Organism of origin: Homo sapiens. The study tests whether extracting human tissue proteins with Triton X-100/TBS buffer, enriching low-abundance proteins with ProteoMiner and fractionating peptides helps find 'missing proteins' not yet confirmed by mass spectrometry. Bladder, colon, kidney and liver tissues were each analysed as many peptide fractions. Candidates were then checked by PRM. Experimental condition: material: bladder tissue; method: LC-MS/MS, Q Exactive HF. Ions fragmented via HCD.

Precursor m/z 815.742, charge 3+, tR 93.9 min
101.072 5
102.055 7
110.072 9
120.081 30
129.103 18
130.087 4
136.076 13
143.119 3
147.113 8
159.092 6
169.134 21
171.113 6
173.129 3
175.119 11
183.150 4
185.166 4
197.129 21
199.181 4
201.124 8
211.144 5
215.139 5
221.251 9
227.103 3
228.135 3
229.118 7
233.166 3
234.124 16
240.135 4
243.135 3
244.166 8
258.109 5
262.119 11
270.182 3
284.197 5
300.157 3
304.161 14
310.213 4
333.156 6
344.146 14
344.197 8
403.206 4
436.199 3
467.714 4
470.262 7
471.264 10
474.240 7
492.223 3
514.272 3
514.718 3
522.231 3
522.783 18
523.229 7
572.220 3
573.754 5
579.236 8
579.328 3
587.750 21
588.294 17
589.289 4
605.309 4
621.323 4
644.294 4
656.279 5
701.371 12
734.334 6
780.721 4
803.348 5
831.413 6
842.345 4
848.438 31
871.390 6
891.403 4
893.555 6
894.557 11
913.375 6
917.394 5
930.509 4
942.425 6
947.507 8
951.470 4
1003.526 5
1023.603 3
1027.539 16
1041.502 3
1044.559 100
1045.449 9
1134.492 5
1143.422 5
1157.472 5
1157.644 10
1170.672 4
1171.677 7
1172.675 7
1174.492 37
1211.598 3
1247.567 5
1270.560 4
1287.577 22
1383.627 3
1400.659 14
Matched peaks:
| m/z | ion |
|---|---|
| 403.21 | y3+ +NRN |
| 474.24 | y4+ +A |
| 701.37 | y6+ +LN |
| 848.44 | y7+ +F |
| 947.51 | y8+ +V |
| 1044.56 | y9+ +P |
| 522.78 | y9++ |
| 1157.64 | y10+ +L |
| 579.33 | y10++ |
| 262.12 | b2+ +NF |
| 333.16 | b3+ +A |
| 656.28 | b6+ +ADH |
| 803.35 | b7+ +F |
| 917.39 | b8+ +N |
| 1045.45 | b9+ +Q |
| 523.23 | b9++ |
| 1174.49 | b10+ +E |
| 587.75 | b10++ |
| 1287.58 | b11+ +I |
| 644.29 | b11++ |
| 1400.66 | b12+ +L |
| 831.41 | y7-NH3+ |
| 1027.54 | y9-NH3+ |
| 514.27 | y9-NH3++ |
| 514.72 | b9-NH3++ |
| 1157.47 | b10-NH3+ |
| 579.24 | b10-NH3++ |
| 1270.56 | b11-NH3+ |
| 1383.63 | b12-NH3+ |
| 234.12 | a2+ |
| 169.13 | internal PV-CO |
| 183.15 | internal LP-CO |
| 197.13 | internal PV |
| 211.14 | internal LP |
| 215.14 | internal EI-CO |
| 228.14 | internal LN |
| 243.14 | internal EI |
| 258.11 | internal QE |
| 310.21 | internal LPV |
| 344.20 | internal PVF |
| 101.07 | imm Q |
| 102.06 | imm E |
| 110.07 | imm H |
| 120.08 | imm F |
Candidate sequences:
- NFAADHFNQEILPVFLNANRN at M+1: 90%
Mods: none
Elemental formula: C110H162N32O32
Calculated monoisotopic mass: 2443.2033 Da
Share of listed intensity explained: 61%